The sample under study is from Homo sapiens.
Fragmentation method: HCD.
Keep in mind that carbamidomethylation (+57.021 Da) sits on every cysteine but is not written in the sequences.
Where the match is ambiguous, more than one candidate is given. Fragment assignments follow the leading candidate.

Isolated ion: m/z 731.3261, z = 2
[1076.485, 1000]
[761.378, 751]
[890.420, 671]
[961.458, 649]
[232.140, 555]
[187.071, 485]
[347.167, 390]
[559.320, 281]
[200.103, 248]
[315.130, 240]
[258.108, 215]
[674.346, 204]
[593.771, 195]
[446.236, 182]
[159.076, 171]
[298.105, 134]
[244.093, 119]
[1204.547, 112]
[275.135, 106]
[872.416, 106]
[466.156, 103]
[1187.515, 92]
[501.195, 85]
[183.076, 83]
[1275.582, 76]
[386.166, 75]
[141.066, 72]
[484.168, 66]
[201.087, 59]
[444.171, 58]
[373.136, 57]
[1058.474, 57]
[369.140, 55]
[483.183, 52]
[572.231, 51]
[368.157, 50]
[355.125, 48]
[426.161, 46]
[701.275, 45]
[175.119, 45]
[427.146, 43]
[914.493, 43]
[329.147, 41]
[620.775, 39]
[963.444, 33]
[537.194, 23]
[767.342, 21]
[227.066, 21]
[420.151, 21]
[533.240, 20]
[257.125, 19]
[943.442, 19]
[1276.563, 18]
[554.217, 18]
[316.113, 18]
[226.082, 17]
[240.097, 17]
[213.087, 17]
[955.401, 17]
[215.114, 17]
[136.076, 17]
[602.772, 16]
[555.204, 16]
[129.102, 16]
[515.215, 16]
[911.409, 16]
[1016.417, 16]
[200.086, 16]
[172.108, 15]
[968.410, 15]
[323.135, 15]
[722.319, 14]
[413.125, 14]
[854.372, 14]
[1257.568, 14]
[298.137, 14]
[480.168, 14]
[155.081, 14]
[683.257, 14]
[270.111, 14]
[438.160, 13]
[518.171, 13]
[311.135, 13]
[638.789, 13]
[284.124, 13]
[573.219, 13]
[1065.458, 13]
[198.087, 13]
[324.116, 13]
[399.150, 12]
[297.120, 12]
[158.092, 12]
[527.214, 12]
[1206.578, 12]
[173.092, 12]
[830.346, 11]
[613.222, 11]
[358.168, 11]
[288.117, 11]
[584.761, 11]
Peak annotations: 175.119 y1 | 232.140 y2 | 347.167 y3 | 446.236 y4 | 559.320 y5 | 674.346 y6 | 761.378 y7 | 890.420 y8 | 961.458 y9 | 1076.485 y10 | 1204.547 y11 | 602.772 y11 2+ | 1275.582 y12 | 187.071 b2 | 258.108 b3 | 386.166 b4 | 501.195 b5 | 572.231 b6 | 701.275 b7 | 1016.417 b10 | 158.092 y1-NH3 | 215.114 y2-NH3 | 872.416 y8-H2O | 943.442 y9-H2O | 1058.474 y10-H2O | 1187.515 y11-NH3 | 593.771 y11-H2O 2+ | 1257.568 y12-H2O | 240.097 b3-H2O | 368.157 b4-H2O | 369.140 b4-NH3 | 483.183 b5-H2O | 484.168 b5-NH3 | 554.217 b6-H2O | 555.204 b6-NH3 | 683.257 b7-H2O | 159.076 a2 | 722.319 precursor-H2O 2+ | 172.108 internal AQ-CO | 173.092 internal EA-CO | 183.076 internal EA-H2O | 200.103 internal AQ | 201.087 internal EA | 244.093 internal QD | 270.111 internal AES-H2O | 288.117 internal AES | 298.105 internal DAE-H2O | 311.135 internal EAQ-H2O | 315.130 internal AQD | 316.113 internal DAE | 329.147 internal EAQ | 444.171 internal EAQD
First choice: GEAQDAESDLVDGR
Confidence in the match: almost certain, 99%
Intensity explained: 87% | Backbone bonds with an ion: 12 of 13 | Protein match: Phosphoribosyl pyrophosphate synthase-associated protein 2 (PRPSAP2, O60256) | Protein positions: 212-225 | Measured neutral mass: 1460.638 Da | Residues the ladder does not order: G1-E2